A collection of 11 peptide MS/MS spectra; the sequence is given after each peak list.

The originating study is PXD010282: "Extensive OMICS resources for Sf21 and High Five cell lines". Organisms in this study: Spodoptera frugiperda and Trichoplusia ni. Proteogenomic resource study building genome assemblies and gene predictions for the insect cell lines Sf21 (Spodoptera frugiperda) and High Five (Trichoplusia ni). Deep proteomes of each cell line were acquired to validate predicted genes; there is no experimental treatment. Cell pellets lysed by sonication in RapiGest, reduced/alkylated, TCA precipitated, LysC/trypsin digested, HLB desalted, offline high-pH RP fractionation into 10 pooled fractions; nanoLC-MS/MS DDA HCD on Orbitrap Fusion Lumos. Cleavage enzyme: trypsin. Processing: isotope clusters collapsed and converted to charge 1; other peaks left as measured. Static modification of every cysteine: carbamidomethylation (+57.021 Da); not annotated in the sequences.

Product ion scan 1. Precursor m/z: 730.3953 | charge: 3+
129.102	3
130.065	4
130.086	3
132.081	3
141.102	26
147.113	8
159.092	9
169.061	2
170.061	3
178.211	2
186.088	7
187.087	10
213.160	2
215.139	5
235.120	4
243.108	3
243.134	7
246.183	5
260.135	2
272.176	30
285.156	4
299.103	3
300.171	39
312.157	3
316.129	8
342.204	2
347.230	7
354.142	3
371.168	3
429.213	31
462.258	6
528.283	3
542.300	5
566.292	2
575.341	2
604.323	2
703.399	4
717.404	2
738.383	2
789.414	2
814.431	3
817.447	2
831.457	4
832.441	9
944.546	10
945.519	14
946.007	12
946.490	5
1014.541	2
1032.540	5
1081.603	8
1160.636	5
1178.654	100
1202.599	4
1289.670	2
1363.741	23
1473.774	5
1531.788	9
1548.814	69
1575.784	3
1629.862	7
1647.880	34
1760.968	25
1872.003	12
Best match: LWELVGQGQPHLQQLDTVK
Estimated probability: 99%
Explained intensity: 80%
Bonds covered: 15 of 18
Fragment annotation:
147.113: y1
246.183: y2
347.230: y3
462.258: y4
575.341: y5
703.399: y6
831.457: y7
944.546: y8
1081.603: y9
1178.654: y10
1363.741: y12
1548.814: y14
1647.880: y15
1760.968: y16
300.171: b2
429.213: b3
542.300: b4
129.102: y1-H2O
130.086: y1-NH3
814.431: y7-NH3
1160.636: y10-H2O
1473.774: y13-H2O
1531.788: y14-NH3
1629.862: y15-H2O
1872.003: y17-H2O
272.176: a2
186.088: int GQ
213.160: int LV
215.139: int EL-CO
235.120: int PH
243.108: int GQG
243.134: int EL
285.156: int VGQ
316.129: int WE
342.204: int ELV
371.168: int GQGQ
528.283: int WELV
604.323: int PHLQQ
717.404: int PHLQQL
159.092: imm(W)

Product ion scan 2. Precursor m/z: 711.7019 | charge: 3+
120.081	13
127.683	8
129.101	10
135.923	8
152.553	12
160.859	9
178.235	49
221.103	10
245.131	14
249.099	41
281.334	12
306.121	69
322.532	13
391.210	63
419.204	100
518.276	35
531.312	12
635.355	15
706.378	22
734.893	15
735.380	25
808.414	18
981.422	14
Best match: (-17.03)-QHGLVFGPAATADHLVTM(+15.99)LR
Estimated probability: 90%
Explained intensity: 68%
Bonds covered: 7 of 19
Fragment annotation:
635.355: y5
706.378: y13++
734.893: y14++
808.414: y15++
249.099: b2
306.121: b3
419.204: b4
518.276: b5
221.103: a2
391.210: a4
120.081: imm(F)

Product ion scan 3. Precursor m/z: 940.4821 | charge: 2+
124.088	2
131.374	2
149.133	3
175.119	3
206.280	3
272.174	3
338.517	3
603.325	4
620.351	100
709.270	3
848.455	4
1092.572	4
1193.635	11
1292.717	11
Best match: ADNTSVVTLMLDPPGPPR
Estimated probability: 90%
Explained intensity: 90%
Bonds covered: 7 of 17
Fragment annotation:
175.119: y1
272.174: y2
620.351: y6
848.455: y8
1092.572: y10
1193.635: y11
1292.717: y12
603.325: y6-NH3

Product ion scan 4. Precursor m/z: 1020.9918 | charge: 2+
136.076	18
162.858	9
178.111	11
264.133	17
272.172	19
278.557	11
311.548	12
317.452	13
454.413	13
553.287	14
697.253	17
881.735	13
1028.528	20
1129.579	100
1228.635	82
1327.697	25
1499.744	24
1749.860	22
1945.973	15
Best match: QYSYGDVVTTQFVSGHPR
Estimated probability: 90%
Explained intensity: 79%
Bonds covered: 8 of 17
Fragment annotation:
272.172: y2
553.287: y5
1028.528: y9
1129.579: y10
1228.635: y11
1327.697: y12
1499.744: y14
1749.860: y16
697.253: b6-NH3
264.133: a2
136.076: imm(Y)

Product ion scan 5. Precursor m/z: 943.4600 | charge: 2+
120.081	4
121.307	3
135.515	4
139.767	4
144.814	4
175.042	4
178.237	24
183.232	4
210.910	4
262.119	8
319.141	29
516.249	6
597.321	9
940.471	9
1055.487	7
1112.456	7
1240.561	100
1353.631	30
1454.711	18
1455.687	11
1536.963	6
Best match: FNGLTIGQDEVDYMRK
Estimated probability: 99%
Explained intensity: 75%
Bonds covered: 8 of 15
Fragment annotation:
597.321: y4
940.471: y7
1055.487: y8
1240.561: y10
1353.631: y11
1454.711: y12
262.119: b2
319.141: b3
516.249: b5-NH3
120.081: imm(F)

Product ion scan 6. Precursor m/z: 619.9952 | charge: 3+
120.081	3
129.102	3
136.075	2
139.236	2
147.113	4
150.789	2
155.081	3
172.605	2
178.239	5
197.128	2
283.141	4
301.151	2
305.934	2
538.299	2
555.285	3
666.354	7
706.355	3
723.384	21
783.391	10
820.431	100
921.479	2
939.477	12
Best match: LPGTGLEDVGVPGQSYLR
Estimated probability: 90%
Explained intensity: 86%
Bonds covered: 6 of 17
Fragment annotation:
538.299: y4
666.354: y5
723.384: y6
820.431: y7
783.391: b8
939.477: b10
706.355: y6-NH3
921.479: b10-H2O
155.081: int PG
197.128: int VP
283.141: int PGQ
136.075: imm(Y)

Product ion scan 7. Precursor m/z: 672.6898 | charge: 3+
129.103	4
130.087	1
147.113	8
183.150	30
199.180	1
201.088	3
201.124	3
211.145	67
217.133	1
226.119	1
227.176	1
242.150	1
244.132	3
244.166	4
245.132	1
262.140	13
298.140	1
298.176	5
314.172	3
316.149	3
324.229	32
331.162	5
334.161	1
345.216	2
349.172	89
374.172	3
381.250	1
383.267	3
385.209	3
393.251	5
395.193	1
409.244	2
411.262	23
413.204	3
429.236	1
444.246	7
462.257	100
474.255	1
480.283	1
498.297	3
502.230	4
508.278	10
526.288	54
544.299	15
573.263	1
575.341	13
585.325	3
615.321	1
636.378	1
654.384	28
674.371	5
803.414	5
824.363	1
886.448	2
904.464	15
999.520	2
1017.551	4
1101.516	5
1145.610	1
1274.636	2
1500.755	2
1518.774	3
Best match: EAIIAPFEQITETVETPK
Estimated probability: 90%
Explained intensity: 12%
Bonds covered: 13 of 17
Fragment annotation:
147.113: y1
244.166: y2
345.216: y3
474.255: y4
674.371: y6
803.414: y7
904.464: y8
1017.551: y9
1145.610: y10
1274.636: y11
1518.774: y13
201.088: b2
314.172: b3
498.297: b5
999.520: b9
129.103: y1-H2O
130.087: y1-NH3
886.448: y8-H2O
1500.755: y13-H2O
409.244: b4-H2O
480.283: b5-H2O

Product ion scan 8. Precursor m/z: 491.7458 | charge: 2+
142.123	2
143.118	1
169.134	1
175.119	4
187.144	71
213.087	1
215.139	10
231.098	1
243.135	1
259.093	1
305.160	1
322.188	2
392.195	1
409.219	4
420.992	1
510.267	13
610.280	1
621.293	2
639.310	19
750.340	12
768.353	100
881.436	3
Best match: TIEETSFR
Estimated probability: 99%
Explained intensity: 96%
Bonds covered: 7 of 7
Fragment annotation:
175.119: y1
322.188: y2
409.219: y3
510.267: y4
639.310: y5
768.353: y6
881.436: y7
215.139: b2
305.160: y2-NH3
392.195: y3-NH3
750.340: y6-H2O
187.144: a2
213.087: int ET-H2O
231.098: int ET
243.135: int IE
259.093: int EE

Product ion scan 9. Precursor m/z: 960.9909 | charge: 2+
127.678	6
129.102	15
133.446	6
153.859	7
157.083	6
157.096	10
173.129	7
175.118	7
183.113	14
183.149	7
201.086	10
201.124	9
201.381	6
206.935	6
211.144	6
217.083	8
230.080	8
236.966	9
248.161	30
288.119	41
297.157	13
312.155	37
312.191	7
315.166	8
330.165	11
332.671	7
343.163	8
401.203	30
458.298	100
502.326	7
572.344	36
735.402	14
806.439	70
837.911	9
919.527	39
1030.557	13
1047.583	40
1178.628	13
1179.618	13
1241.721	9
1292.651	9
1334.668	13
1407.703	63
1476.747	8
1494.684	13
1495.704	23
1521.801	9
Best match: LSEALDNMQLAYNPITK
Estimated probability: 99%
Explained intensity: 76%
Bonds covered: 13 of 16
Fragment annotation:
248.161: y2
458.298: y4
572.344: y5
735.402: y6
806.439: y7
919.527: y8
1047.583: y9
1178.628: y10
1292.651: y11
1407.703: y12
201.124: b2
330.165: b3
401.203: b4
129.102: y1-H2O
1030.557: y9-NH3
183.113: b2-H2O
312.155: b3-H2O
173.129: a2
183.149: int PI-CO
201.086: int EA
211.144: int PI
217.083: int SE
288.119: int SEA
312.191: int PIT
343.163: int LDN

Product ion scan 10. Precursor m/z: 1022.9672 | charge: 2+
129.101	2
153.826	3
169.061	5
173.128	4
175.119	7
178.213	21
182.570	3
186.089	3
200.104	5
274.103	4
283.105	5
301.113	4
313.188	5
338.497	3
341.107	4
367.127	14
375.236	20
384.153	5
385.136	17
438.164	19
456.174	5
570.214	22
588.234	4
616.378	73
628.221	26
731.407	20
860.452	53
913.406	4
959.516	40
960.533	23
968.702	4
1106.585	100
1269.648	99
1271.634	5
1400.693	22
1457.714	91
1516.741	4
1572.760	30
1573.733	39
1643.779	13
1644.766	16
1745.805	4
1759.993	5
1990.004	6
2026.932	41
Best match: QGDTADGMYFVEDGAISIR
Estimated probability: 99%
Explained intensity: 74%
Bonds covered: 14 of 18
Fragment annotation:
175.119: y1
375.236: y3
616.378: y6
731.407: y7
860.452: y8
959.516: y9
1106.585: y10
1269.648: y11
1400.693: y12
1457.714: y13
1572.760: y14
1643.779: y15
186.089: b2
301.113: b3
588.234: b6
169.061: b2-NH3
283.105: b3-H2O
384.153: b4-H2O
385.136: b4-NH3
456.174: b5-NH3
570.214: b6-H2O
628.221: b7-NH3
274.103: int GDT

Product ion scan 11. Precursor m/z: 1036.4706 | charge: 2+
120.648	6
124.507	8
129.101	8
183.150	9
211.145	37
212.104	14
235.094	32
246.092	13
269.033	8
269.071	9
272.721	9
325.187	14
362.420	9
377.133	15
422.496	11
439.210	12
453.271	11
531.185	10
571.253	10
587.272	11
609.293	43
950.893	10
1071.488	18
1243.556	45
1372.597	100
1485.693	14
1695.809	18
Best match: MMNPLLEGDESFVFDAEK
Estimated probability: 90%
Explained intensity: 76%
Bonds covered: 5 of 17
Fragment annotation:
609.293: y5
1243.556: y11
1372.597: y12
1485.693: y13
1695.809: y15
377.133: b3
587.272: b5
129.101: y1-H2O
235.094: a2
183.150: int PL-CO
211.145: int PL
212.104: int NP
246.092: int MN
325.187: int NPL
453.271: int PLLE